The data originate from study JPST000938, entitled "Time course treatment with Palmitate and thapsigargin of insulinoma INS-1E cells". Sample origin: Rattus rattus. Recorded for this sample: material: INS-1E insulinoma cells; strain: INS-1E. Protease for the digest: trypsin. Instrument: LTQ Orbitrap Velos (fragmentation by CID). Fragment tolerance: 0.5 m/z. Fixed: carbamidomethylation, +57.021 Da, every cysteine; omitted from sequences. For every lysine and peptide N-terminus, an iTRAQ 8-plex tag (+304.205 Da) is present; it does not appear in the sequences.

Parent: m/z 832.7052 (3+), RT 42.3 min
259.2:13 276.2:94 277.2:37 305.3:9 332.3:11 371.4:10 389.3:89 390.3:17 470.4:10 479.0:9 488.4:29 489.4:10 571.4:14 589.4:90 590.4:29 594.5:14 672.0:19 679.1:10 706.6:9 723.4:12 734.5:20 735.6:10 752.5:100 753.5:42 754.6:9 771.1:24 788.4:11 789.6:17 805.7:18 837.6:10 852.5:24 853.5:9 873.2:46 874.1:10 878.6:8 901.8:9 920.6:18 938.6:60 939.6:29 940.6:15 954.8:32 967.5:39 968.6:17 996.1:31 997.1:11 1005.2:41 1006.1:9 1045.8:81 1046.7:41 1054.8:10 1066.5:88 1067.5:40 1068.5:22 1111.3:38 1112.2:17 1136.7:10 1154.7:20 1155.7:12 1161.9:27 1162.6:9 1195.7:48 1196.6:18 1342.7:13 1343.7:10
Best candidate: CEEEDVEM(ox)SEDAYTVLTR
Probability: 99%
Modifications: oxidation on M8
Chemical formula: C95[13C]7H162N25[15N]O42S2
Monoisotopic mass: 2495.0987 Da
Protein match: RuvB-like helicase (Ruvbl2, A0A8I6AAZ0)
Location: 372-389
Neutral mass: 2495.094 Da
Order not shown by the fragments: C1-E2, S9-E10
Fragment ions: 276.2 y2, 389.3 y3, 488.4 y4, 589.4 y5, 752.5 y6, 938.6 y8, 1154.7 y10, 594.5 b2, 723.4 b3, 852.5 b4, 967.5 b5, 1066.5 b6, 1195.7 b7, 1342.7 b8, 837.6 b11++, 873.2 b12++, 954.8 b13++, 1005.2 b14++, 1054.8 b15++, 1111.3 b16++, 1161.9 b17++, 259.2 y2-NH3, 371.4 y3-H2O, 470.4 y4-H2O, 734.5 y6-H2O, 920.6 y8-H2O, 1136.7 y10-H2O, 878.6 y15-H2O++, 771.1 b10-H2O++, 996.1 b14-H2O++, 1045.8 b15-H2O++, 390.3 y3 isotope, 489.4 y4 isotope, 590.4 y5 isotope, 735.6 y6-H2O isotope, 753.5 y6 isotope, 853.5 b4 isotope, 939.6 y8 isotope, 968.6 b5 isotope, 1155.7 y10 isotope, 1196.6 b7 isotope, 1343.7 b8 isotope